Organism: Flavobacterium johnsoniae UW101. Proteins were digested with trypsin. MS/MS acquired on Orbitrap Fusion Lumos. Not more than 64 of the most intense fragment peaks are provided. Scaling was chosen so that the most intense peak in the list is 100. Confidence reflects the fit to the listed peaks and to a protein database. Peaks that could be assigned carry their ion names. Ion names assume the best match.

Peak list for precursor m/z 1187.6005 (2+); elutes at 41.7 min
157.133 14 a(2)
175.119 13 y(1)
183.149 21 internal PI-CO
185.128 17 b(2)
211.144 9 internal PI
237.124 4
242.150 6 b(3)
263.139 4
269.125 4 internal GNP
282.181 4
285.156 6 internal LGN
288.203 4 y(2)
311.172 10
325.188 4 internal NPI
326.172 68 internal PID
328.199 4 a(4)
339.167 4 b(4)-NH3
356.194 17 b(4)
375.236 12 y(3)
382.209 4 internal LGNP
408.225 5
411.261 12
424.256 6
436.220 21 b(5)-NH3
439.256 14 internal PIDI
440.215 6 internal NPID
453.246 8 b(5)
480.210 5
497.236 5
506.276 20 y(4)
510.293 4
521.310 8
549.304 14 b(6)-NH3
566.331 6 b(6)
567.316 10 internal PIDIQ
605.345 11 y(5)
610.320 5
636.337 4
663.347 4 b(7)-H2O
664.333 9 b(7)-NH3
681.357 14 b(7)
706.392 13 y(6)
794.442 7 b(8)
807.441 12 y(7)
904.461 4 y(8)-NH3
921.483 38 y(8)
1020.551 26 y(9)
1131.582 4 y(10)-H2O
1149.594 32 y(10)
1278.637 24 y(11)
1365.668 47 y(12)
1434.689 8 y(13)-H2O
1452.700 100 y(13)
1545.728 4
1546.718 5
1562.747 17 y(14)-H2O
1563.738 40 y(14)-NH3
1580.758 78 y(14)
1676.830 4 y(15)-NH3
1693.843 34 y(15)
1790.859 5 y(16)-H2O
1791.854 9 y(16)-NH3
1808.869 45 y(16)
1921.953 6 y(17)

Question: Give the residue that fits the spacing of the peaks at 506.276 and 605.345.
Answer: Delta = 99.069; match: valine (V) (residue mass 99.068).

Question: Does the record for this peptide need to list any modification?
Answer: None to report.

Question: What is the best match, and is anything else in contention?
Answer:
1) ALGNPIDIQSSEEVNTTVMSLR	firm

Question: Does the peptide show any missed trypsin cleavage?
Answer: None were missed.

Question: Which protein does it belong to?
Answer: Endonuclease/exonuclease/phosphatase (Fjoh_0074, A5FNW0), residues 1086 to 1107.

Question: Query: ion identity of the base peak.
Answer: The peak at m/z 1452.700 belongs to y(13), i.e. the last 13 residues (SSEEVNTTVMSLR), charge 1+.